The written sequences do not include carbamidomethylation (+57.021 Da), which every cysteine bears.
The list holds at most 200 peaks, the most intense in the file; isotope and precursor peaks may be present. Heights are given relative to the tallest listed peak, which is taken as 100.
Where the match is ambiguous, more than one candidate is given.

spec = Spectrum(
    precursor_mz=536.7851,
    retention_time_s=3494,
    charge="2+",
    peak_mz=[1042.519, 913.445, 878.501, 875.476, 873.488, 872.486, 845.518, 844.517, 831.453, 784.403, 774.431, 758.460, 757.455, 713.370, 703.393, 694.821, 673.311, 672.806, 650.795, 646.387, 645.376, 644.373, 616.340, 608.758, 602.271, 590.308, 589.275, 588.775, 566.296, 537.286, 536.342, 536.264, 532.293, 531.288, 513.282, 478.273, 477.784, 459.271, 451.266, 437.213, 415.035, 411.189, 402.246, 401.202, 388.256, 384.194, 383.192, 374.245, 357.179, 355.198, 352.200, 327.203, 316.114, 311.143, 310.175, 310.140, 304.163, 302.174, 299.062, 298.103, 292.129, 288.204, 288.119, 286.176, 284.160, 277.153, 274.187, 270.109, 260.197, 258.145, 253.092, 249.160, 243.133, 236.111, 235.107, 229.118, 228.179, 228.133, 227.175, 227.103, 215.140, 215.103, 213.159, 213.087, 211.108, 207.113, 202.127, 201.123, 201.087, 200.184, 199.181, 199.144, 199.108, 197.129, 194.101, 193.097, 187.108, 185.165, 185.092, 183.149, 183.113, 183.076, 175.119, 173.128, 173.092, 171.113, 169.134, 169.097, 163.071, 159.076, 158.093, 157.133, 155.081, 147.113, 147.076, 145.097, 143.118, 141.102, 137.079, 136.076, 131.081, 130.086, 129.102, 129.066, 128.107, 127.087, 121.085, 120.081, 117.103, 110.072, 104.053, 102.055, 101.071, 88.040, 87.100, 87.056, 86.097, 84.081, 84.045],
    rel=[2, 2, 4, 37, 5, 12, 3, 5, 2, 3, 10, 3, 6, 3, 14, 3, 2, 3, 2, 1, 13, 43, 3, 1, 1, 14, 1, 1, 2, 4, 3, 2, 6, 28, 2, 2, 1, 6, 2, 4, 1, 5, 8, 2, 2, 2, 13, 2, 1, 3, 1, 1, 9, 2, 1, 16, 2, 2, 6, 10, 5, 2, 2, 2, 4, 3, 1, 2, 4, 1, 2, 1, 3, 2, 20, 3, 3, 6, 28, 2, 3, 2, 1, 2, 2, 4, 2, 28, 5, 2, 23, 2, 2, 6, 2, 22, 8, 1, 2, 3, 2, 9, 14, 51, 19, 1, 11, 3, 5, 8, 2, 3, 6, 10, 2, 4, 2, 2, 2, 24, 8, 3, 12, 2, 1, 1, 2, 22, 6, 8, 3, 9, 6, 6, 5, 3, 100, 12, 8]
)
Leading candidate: EADIIENLR (firm)
Mods: none; Error: -0.4 ppm; Intensity explained: 35%; Residues the ladder does not order: E1-A2
Annotation: 84.05 = imm E-H2O; 86.10 = imm L/I; 87.06 = imm N; 87.10 = imm L/I isotope; 88.04 = imm D; 102.06 = a1; 158.09 = y1-NH3; 173.09 = a2; 175.12 = y1; 183.08 = b2-H2O; 201.09 = b2; 288.12 = a3; 288.20 = y2; 298.10 = b3-H2O; 316.11 = b3; 357.18 = internal-IEN; 402.25 = y3; 411.19 = b4-H2O; 513.28 = y4-H2O; 531.29 = y4; 532.29 = y4 isotope; 644.37 = y5; 645.38 = y5 isotope; 757.46 = y6; 758.46 = y6 isotope; 872.49 = y7; 873.49 = y7 isotope

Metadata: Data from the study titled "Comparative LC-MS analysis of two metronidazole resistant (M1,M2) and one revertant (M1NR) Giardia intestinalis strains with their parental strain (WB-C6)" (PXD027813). The sample material stems from Giardia lamblia ATCC 50803. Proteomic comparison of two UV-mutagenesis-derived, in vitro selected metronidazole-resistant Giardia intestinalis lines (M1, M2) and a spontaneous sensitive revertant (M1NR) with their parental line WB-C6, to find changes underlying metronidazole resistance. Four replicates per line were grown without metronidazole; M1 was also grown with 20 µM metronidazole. Sample details: material: trophozoite cells; medium: TYI-S-33; strain: WB-C6; genotype: parental, metronidazole sensitive. Digest: trypsin. For these measurements the instrument was Q Exactive Plus and fragmentation was done by HCD.